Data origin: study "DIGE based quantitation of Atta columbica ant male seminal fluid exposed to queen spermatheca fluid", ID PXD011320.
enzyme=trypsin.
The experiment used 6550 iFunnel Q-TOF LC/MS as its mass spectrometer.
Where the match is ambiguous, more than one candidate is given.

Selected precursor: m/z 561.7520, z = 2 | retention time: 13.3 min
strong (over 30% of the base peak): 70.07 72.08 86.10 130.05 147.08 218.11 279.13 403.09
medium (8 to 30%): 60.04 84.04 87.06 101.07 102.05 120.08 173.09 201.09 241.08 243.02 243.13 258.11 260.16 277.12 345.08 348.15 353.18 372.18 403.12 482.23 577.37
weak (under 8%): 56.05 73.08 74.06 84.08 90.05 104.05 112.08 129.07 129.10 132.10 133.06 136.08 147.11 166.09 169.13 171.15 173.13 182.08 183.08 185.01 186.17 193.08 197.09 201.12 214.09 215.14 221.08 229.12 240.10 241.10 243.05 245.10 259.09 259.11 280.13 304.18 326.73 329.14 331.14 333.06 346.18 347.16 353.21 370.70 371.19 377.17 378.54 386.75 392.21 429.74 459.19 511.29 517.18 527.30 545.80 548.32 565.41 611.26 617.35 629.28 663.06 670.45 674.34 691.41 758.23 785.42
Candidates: {"EQLEEFEAQ": "very strong, 99%"}
Calculated mass: 1121.4877 Da; Bonds covered: 6 of 8; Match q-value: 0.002; Measured neutral mass: 1121.489 Da; Termini: one end was not made by the enzyme; Order not shown by the fragments: E1-Q2
Interpreted peaks:
E-H2O immonium: 84.04
L/I immonium: 86.10
Q immonium: 101.07
a1: 102.05
F immonium: 120.08
y1-H2O: 129.07
y1-NH3: 130.05
y1: 147.08
y2-NH3: 201.09
y2: 218.11
b2-H2O: 240.10
b2: 258.11
y3-H2O: 329.14
y3: 347.16
b3-H2O: 353.18
b3: 371.19
int(LEE): 372.18
b5: 629.28